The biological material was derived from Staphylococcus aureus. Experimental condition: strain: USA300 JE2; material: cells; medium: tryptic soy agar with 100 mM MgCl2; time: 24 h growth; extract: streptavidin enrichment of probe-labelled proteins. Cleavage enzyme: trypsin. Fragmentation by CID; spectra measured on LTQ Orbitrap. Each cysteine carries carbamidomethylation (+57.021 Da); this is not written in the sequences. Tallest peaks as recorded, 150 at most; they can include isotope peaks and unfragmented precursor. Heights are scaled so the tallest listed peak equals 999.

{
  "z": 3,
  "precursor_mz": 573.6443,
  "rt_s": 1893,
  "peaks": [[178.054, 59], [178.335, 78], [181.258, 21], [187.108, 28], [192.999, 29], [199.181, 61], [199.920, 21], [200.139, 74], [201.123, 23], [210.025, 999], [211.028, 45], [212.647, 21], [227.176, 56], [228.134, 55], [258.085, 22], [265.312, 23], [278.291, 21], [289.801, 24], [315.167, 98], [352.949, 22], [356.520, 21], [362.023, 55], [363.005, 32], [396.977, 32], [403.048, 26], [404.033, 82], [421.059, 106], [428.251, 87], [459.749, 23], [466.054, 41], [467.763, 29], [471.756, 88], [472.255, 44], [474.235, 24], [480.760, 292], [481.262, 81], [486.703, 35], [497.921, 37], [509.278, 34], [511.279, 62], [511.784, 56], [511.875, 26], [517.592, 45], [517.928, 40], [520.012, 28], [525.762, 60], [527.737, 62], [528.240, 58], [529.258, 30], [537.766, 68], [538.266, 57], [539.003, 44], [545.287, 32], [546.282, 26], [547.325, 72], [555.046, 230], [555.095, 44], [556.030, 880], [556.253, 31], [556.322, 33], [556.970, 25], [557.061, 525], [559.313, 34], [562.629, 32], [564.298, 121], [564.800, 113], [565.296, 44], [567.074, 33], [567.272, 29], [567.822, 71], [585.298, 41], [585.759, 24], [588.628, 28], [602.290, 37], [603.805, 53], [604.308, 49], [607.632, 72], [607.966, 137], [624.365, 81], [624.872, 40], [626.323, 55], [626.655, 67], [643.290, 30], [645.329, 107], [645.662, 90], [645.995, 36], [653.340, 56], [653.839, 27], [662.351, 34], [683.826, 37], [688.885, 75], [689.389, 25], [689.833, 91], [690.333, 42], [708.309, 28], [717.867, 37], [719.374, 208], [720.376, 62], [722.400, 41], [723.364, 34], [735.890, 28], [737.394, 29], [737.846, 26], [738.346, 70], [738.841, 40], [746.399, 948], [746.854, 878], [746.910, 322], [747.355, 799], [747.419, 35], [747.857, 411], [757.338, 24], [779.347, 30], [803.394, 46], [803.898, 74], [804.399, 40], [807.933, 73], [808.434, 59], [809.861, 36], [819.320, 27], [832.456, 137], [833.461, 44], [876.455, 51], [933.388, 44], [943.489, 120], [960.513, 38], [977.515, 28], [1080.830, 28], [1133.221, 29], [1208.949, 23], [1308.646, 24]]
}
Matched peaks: 467.763 -> y8++; 511.279 -> y9++ +S; 567.822 -> y10++ +I; 624.365 -> y11++ +I; 688.885 -> y12++ +E; 746.399 -> y13++ +D; 228.134 -> b2 +NI; 559.313 -> y10-NH3++; 737.394 -> y13-H2O++; 567.272 -> b5-H2O; 200.139 -> a2; 315.167 -> a3; 511.784 -> y9++ M+1; 624.872 -> y11++ M+1; 689.389 -> y12++ M+1
Top candidate: NIDEIISQQHLVGPR (very likely)
Matched intensity: 14%
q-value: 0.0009
Precursor neutral mass: 1717.911 Da
Stretches of unproven order: N1-I2, Q8-R15